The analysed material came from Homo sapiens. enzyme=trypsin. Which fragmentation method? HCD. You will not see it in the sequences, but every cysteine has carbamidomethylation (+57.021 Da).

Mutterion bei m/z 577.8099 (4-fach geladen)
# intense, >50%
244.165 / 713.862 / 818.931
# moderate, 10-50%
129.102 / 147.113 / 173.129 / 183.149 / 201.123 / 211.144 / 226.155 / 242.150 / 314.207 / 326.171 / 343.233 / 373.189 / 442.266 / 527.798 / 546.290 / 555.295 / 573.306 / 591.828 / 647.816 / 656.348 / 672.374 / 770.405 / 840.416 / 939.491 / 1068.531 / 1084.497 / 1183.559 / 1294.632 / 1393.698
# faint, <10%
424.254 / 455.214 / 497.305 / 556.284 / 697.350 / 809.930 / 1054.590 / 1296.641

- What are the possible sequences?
    SLLQMVPLDEGASERPLQ[+0.9840]VPK | 99%

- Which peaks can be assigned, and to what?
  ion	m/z
y(2)	244.165
y(15)^2	818.931
y(13)^2	713.862
a(2)	173.129
y(15)^3	546.290
int(LQ)	242.150
y(11)^2	591.828
b(5)	573.306
int(PL-CO)	183.149
y(12)^2	656.348
y(14)^2	770.405
b(4)	442.266
b(2)	201.123
int(PLD)	326.171
y(2)-H2O	226.155
y(3)	343.233
b(6)	672.374
int(LQM)	373.189
b(3)	314.207
int(PL)	211.144
y(1)	147.113
y(9)^2	527.798
y(1)-H2O	129.102
b(5)-H2O	555.295
b(5)-NH3	556.284
int(PLDE)	455.214
b(4)-H2O	424.254
y(15)-H2O^2	809.930
y(9)	1054.590

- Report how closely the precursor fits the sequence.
  Calculated m/z: 577.8109; error: -1.7 ppm.

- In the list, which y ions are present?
  y1, y2, y3, y9, y11, y12, y13, y14 and y15.

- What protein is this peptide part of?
  Inositol polyphosphate 5-phosphatase OCRL (OCRL, Q01968), residues 716 to 736.